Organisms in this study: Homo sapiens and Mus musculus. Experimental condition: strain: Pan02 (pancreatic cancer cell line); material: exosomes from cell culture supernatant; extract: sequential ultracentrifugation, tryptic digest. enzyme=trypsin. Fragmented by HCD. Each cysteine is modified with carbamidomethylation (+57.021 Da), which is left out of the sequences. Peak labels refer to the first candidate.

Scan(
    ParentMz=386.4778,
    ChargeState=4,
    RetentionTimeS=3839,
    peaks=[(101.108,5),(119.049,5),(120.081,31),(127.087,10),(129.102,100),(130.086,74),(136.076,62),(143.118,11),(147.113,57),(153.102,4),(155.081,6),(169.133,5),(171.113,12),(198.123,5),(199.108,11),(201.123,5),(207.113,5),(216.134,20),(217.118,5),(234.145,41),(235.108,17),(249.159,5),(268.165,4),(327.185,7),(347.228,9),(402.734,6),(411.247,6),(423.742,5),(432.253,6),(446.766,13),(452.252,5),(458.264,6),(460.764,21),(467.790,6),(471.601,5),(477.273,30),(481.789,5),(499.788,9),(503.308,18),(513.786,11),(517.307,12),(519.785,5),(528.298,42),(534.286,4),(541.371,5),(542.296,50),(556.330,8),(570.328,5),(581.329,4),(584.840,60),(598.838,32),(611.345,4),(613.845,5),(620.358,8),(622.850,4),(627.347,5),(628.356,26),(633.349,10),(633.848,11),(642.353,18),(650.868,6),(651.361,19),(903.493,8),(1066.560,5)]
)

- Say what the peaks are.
  101.11,immonium K
129.10,y1-H2O
130.09,y1-NH3
136.08,immonium Y
143.12,a2
147.11,y1
153.10,b2-H2O
171.11,b2
216.13,y2-H2O
217.12,y2-NH3
234.15,y2
268.17,b3
347.23,y3
423.74,b7-NH3 2+
432.25,b7 2+
458.26,y11 3+
477.27,y12 3+
481.79,b8 2+
517.31,b9 2+
581.33,y5
598.84,b10 2+

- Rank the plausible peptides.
  * LGPWRRPVAYLSK (0.99)

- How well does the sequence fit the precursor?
  That is an error of -0.6 ppm, since the calculated m/z is 386.4780.

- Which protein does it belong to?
  Gag-Pol polyprotein (gag-pro-pol, G4V4Z1, Mus musculus), residues 1042 to 1054; the same sequence is also encoded elsewhere (other genes: 8).

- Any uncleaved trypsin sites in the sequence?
  1, located after R5.

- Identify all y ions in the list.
  y1, y2, y3, y5, y11 and y12.